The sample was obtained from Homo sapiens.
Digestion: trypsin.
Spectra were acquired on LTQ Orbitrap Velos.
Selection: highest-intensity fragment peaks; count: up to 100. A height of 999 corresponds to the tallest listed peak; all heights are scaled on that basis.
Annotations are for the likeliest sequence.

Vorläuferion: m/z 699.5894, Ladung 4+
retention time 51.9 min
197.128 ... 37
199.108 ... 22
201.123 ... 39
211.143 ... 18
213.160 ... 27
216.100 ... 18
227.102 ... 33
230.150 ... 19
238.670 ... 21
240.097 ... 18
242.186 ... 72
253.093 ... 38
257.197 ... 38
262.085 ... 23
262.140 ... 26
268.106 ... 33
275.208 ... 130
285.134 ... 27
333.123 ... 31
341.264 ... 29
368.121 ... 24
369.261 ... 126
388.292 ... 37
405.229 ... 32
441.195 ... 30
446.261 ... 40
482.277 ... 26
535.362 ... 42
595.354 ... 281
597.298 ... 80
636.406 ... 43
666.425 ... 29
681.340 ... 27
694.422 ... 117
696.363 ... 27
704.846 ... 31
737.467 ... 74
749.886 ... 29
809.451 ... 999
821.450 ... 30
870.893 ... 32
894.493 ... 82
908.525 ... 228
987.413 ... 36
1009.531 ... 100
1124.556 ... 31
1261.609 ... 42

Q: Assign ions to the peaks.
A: internal PE-CO = 199.108 | b2 = 213.160 | internal PE = 227.102 | internal LK = 242.186 | internal HD = 253.093 | y2-H2O = 257.197 | internal C(cam)T = 262.085 | y2 = 275.208 | internal FH = 285.134 | internal C(cam)TA = 333.123 | a3 = 341.264 | internal HDN(deam) = 368.121 | b3 = 369.261 | y3 = 388.292 | b7++ = 405.229 | internal PEVD = 441.195 | y4 = 535.362 | b5 = 595.354 | y5 = 636.406 | a6 = 666.425 | b6 = 694.422 | y11++ = 704.846 | b7 = 809.451 | y14++ = 870.893 | y7 = 894.493 | b8 = 908.525 | y8 = 1009.531 | y9 = 1124.556 | y10 = 1261.609

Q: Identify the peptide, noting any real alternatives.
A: LVRPEVDVM(ox)C(cam)TAFHDN(deam)EETFLKK
Confidence: confident

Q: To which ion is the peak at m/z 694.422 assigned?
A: The m/z 694.422 peak is b6, meaning the first 6 residues (LVRPEV), charge 1+.

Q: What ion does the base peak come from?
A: m/z: 809.451 | Ion: b7 | Description: the first 7 residues (LVRPEVD), charge 1+

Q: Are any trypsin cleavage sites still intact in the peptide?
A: 1 (after K22).

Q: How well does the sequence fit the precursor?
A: Theory gives m/z 699.5899; the error is then -0.8 ppm.